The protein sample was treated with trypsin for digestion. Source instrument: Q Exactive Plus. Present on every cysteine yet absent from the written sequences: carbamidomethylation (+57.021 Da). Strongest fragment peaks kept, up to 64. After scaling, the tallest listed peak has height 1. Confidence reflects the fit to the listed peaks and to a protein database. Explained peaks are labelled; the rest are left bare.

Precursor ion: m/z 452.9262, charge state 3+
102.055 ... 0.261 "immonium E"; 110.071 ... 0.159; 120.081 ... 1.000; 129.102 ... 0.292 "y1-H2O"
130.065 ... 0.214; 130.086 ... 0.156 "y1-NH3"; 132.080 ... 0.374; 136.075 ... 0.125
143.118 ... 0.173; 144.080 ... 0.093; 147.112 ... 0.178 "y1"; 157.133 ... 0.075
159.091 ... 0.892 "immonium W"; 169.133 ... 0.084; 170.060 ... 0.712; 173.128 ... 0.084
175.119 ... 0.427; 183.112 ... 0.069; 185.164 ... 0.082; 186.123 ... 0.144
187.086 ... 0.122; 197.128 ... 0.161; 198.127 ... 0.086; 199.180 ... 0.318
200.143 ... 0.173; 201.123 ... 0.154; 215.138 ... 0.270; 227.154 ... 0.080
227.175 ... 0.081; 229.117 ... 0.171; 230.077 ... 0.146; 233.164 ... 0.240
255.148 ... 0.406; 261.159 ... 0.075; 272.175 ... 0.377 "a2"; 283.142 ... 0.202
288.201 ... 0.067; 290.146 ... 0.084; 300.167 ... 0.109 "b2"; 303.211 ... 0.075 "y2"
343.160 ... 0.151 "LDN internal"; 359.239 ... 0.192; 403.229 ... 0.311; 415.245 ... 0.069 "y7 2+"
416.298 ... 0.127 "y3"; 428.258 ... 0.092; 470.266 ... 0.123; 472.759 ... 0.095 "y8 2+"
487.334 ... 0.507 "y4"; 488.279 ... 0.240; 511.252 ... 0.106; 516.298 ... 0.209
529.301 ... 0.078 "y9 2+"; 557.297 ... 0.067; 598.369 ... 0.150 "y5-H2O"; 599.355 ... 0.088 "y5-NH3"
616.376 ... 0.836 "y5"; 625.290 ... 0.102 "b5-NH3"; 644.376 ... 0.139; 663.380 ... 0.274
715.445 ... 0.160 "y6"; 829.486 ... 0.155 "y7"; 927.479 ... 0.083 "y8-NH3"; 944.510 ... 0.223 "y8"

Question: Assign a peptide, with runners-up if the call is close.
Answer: WLLDNVEALRK
Confidence in the match: 99%

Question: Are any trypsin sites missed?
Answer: The count is 1, after R10.

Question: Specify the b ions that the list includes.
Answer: b2.

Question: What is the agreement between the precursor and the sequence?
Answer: Compared with the calculated m/z (452.9260), the error amounts to +0.5 ppm.